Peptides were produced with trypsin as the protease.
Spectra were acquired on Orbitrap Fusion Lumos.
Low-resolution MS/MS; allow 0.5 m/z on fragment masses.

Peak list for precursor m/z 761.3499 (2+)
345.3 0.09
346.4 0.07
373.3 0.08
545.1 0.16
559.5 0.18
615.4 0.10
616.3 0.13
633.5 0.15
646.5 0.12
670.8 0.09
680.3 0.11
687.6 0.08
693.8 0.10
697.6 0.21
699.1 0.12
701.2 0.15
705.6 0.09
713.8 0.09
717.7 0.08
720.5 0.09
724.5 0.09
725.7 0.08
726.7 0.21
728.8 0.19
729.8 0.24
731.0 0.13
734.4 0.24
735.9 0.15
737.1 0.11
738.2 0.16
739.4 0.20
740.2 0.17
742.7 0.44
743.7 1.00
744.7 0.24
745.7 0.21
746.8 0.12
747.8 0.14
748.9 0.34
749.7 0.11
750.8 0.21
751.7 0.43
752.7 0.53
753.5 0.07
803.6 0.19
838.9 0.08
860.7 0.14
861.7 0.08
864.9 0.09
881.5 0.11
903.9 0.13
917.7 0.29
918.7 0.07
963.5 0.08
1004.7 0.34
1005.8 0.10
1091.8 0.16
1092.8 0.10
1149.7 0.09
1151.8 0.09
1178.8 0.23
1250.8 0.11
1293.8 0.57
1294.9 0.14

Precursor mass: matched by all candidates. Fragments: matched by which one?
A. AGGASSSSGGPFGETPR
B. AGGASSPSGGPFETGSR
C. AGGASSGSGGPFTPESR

Best fit: A

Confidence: 0.99
Marked peaks:
- 373.3: y3
- 559.5: y5
- 803.6: y7
- 860.7: y8
- 917.7: y9
- 1004.7: y10
- 1091.8: y11
- 1178.8: y12
- 633.5: y13^2
- 697.6: y15^2
- 963.5: b12
- 1149.7: b14
- 1250.8: b15
- 752.7: precursor-18^2
- 861.7: y8 iso1
- 918.7: y9 iso1
- 1005.8: y10 iso1
- 1092.8: y11 iso1